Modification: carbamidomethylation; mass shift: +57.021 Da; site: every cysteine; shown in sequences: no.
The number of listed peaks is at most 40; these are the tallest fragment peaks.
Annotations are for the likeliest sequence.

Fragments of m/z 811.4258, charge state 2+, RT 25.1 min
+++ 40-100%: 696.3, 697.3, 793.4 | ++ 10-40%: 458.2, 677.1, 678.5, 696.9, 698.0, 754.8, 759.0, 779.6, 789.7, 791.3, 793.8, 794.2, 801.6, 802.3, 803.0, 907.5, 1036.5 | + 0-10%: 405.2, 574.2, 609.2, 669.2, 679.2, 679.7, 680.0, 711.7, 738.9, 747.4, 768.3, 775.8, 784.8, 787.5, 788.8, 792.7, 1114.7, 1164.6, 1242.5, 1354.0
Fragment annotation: b4 (458.2) | y12++ (711.7) | y13++ (775.8) | precursor-H2O++ (802.3) | y8 (907.5) | y9 (1036.5) | y10 (1164.6) | b11-H2O (1242.5)
Possible sequences:
  AKEEQETTPVFSKK [90%]
Intensity explained: 16%
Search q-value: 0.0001
Neutral mass: 1620.837 Da
Order not shown by the fragments: T7-K14

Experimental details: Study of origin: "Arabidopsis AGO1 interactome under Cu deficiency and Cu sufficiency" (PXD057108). Taxon: Arabidopsis thaliana. Experimental condition: strain: Col-0; material: seedlings; time: 12 days growth; extract: Strep-Tactin affinity purification of TST-AGO1 complexes. Proteins were cut into peptides with trypsin. Peptides were fragmented with CID and the spectra were recorded on Orbitrap Fusion. The fragment scans are low resolution (about ±0.5 m/z).